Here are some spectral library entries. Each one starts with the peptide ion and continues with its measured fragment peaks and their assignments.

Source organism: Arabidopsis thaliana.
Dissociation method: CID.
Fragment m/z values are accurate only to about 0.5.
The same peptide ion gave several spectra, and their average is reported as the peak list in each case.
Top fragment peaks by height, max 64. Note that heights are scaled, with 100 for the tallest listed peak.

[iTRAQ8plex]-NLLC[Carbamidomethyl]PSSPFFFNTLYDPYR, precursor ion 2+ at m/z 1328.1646
404.44,10
416.31,12
419.35,19 "b1"
435.20,56 "y3"
436.37,14 "y3 isotope"
532.38,19 "b2"
533.44,10
602.42,11
617.10,13
645.44,29 "b3"
646.32,11 "b3 isotope"
714.49,22
715.56,8
717.16,11
777.49,8 "a4"
787.35,20 "b4-H2O"
788.41,23 "b4-NH3"
789.41,10 "b4-NH3 isotope"
805.36,23 "b4"
806.47,15 "b4 isotope"
926.30,9 "y15++"
959.40,9
960.47,27
989.57,11 "b6"
1041.55,16 "y8"
1042.50,8 "y8 isotope"
1058.48,23 "b7-H2O"
1073.56,18
1074.45,10
1076.68,13 "b7"
1091.70,8
1222.62,20
1223.44,17
1293.18,8
1309.60,9
1310.84,12
1311.79,9
1430.68,10
1431.73,9
1434.96,8
1508.58,13
1509.80,13
1510.98,11
1544.24,13
1579.69,41 "y12"
1580.71,37 "y12 isotope"
1581.79,35
1615.93,10
1666.89,10 "y13"
1692.83,18
1693.98,15
1706.88,13
1755.25,12
1808.04,11
1834.44,10
1851.13,90 "y15"
1852.05,100 "y15 isotope"
1853.19,33
1865.11,30
1866.07,22
1867.07,11
1936.84,14
1943.11,9 "b14"
1995.60,8
Reliability: 99%